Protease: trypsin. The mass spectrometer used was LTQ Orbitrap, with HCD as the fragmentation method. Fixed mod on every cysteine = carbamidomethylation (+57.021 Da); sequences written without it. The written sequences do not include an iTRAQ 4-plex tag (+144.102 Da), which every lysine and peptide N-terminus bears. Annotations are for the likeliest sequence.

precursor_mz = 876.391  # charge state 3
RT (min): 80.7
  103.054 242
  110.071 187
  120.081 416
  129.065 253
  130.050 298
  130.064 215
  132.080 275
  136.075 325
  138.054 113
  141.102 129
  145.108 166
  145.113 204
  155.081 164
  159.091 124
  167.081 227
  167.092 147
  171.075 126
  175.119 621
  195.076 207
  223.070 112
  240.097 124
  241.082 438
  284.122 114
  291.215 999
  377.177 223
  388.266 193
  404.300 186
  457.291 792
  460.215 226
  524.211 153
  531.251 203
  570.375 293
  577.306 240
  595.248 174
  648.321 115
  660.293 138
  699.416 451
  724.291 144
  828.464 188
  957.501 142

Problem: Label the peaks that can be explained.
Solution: {"145.108": "intact tag", "175.119": "y1", "377.177": "y3", "457.291": "b3", "460.215": "y4-CH4SO", "524.211": "y4", "531.251": "y5-CH4SO", "570.375": "b4", "595.248": "y5", "660.293": "y6-CH4SO", "699.416": "b5", "724.291": "y6", "828.464": "b6", "957.501": "b7"}

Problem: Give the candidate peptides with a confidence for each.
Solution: IAQLEEELEEEQGNM(ox)EAM(ox)SDR - high

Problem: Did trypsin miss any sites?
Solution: No, none.

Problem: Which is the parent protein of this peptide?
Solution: Myosin-11 (MYH11, P35749), residues 1738 to 1758.

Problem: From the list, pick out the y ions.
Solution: y1, y3, y4, y5 and y6.